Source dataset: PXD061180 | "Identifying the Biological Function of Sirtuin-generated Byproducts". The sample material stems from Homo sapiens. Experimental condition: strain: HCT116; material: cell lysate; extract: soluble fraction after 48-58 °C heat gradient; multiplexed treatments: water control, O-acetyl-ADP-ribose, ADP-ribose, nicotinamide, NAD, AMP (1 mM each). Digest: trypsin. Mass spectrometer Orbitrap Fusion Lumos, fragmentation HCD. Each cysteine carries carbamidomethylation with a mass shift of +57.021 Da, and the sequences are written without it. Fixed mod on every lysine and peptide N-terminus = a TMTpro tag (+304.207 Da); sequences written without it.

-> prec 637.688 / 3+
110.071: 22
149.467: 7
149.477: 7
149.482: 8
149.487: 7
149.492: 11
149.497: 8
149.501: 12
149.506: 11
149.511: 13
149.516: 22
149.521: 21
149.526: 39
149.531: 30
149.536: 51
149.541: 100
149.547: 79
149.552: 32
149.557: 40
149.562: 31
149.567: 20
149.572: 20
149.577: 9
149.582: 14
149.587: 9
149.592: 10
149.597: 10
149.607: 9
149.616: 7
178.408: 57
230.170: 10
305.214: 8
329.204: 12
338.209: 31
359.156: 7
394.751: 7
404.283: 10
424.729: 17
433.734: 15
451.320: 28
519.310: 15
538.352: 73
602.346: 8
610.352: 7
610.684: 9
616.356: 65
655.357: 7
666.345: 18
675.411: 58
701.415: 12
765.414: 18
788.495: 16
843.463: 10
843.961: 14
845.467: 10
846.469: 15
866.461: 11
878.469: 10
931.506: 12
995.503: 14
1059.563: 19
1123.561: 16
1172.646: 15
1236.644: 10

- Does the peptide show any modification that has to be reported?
  Yes, it carries oxidation on M3.

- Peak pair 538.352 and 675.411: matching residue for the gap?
  The gap amounts to 137.059; the matching residue is histidine (H) at residue mass 137.059.

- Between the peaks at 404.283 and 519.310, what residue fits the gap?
  Delta = 115.027; match: aspartate (D) (residue mass 115.027).

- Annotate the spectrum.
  [(110.07, "immonium H"), (305.21, "tag ion"), (329.20, "y3-H2O(2+)"), (338.21, "y3(2+)"), (359.16, "internal TEQ"), (394.75, "y4(2+)"), (404.28, "b1"), (451.32, "y1"), (519.31, "b2"), (538.35, "y2"), (602.35, "b3-CH4SO"), (616.36, "precursor-CH4SO(3+)"), (666.35, "b3"), (675.41, "y3"), (701.42, "b4-CH4SO"), (765.41, "b4"), (788.50, "y4"), (866.46, "b5"), (931.51, "b6-CH4SO"), (995.50, "b6"), (1059.56, "b7-CH4SO"), (1123.56, "b7"), (1172.65, "b8-CH4SO"), (1236.64, "b8")]

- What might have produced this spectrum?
  VDM[+15.9949]VTEQLHSK (0.99)

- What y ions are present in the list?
  y1, y2, y3 and y4.

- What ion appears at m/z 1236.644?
  m/z 1236.644 is b8: the first 8 residues (VDMVTEQL), charge 1+.